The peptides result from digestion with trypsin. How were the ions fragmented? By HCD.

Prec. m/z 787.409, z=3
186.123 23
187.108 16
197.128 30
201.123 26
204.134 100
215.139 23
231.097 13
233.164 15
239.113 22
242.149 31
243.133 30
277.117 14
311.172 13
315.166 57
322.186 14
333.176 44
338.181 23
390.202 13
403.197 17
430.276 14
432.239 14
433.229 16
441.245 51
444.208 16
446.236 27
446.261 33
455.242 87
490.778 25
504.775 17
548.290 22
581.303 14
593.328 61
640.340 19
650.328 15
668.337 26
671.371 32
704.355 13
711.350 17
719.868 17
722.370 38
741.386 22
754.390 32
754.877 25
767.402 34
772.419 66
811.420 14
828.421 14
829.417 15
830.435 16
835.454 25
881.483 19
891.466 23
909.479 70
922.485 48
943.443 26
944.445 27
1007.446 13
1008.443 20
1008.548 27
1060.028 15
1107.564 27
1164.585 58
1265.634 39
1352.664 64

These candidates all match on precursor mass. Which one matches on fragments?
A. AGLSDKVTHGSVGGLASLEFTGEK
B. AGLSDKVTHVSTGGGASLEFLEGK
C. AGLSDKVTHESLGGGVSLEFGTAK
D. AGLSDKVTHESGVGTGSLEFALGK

B

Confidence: confident, 99%
Interpreted peaks: 186.123 -> y2-H2O | 187.108 -> y2-NH3 | 201.123 -> internal LS | 204.134 -> y2 | 215.139 -> internal LE-CO | 239.113 -> internal TH | 242.149 -> b3 | 243.133 -> internal LE | 277.117 -> internal EF | 311.172 -> b4-H2O | 315.166 -> y3-H2O | 333.176 -> y3 | 338.181 -> internal VTH | 390.202 -> internal LEF | 444.208 -> b5 | 446.236 -> b9-H2O++ | 446.261 -> y4 | 455.242 -> b9++ | 504.775 -> b10++ | 548.290 -> b11++ | 593.328 -> y5 | 671.371 -> b7 | 704.355 -> y6-H2O | 711.350 -> b16-NH3++ | 719.868 -> b16++ | 722.370 -> y6 | 772.419 -> b8 | 835.454 -> y7 | 881.483 -> a9 | 891.466 -> b9-H2O | 909.479 -> b9 | 922.485 -> y8 | 1008.548 -> b10 | 1060.028 -> y21++ | 1107.564 -> y11 | 1164.585 -> y12 | 1265.634 -> y13 | 1352.664 -> y14